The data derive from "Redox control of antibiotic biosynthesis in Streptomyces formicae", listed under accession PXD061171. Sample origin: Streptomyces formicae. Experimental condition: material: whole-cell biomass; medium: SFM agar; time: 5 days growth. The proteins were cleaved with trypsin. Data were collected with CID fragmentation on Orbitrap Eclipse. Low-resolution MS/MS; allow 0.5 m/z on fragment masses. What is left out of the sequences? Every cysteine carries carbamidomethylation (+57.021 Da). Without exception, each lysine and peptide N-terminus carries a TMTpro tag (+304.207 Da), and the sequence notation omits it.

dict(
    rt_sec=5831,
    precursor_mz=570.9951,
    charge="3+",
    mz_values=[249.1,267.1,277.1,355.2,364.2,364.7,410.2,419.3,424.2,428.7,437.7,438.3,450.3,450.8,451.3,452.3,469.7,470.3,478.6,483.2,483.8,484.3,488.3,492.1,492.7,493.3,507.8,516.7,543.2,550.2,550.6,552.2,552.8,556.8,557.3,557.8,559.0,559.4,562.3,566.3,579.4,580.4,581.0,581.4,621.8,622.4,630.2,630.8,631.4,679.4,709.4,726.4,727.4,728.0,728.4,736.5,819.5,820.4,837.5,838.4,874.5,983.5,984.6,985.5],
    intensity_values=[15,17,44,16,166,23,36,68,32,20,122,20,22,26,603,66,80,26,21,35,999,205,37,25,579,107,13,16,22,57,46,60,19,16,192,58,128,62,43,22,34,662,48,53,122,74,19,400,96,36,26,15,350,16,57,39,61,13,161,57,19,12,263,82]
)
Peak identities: {"451.3": "y1", "580.4": "y2", "727.4": "y3", "364.2": "y3²⁺", "874.5": "y4", "437.7": "y4²⁺", "488.3": "y5²⁺", "566.3": "b2", "679.4": "b3", "736.5": "b4", "837.5": "b5", "419.3": "b5²⁺", "984.6": "b6", "492.7": "b6²⁺", "709.4": "y3-H2O", "819.5": "b5-H2O", "483.8": "b6-H2O²⁺", "557.3": "b7-H2O²⁺", "424.2": "a1", "630.8": "b8²⁺ or y8²⁺", "820.4": "b5-H2O isotope", "838.4": "b5 isotope", "985.5": "b6 isotope"}
Ranking:
#1 FNLGTFFEK: 99%
Modifications: only the fixed ones
Elemental formula: C70[13C]14H125N13[15N]4O20
Monoisotopic mass: 1709.9638 Da
Precursor mass error: -0.2 ppm
Explained intensity: 73%
Backbone bonds with an ion: 7 of 8
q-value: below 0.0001
Protein's organism: Streptomyces formicae
Stretches of unproven order: F1-N2